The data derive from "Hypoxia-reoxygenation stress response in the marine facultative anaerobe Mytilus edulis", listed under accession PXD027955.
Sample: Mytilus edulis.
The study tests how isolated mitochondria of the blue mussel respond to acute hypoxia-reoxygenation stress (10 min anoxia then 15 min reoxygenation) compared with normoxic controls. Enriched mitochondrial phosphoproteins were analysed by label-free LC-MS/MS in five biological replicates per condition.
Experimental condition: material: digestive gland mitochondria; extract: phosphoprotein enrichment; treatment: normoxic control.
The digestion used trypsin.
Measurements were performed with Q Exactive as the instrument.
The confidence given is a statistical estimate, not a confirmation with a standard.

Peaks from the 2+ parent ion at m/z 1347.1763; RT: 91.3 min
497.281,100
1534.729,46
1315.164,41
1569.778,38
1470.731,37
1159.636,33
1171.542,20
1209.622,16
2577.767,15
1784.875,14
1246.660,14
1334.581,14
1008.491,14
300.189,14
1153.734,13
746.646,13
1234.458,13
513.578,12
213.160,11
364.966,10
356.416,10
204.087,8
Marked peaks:
- y5, 497.281
- y14, 1534.729
- y14-CH4SO, 1470.731
- b11, 1159.636
- y11-CH4SO, 1171.542
- b12, 1246.660
- y10-CH4SO, 1008.491
- b3, 300.189
- b2, 213.160
Match: VISLTDDTSKVSLVYGQM(ox)NEPPGAR
Posterior probability: 0.60
Precursor neutral mass: 2692.338 Da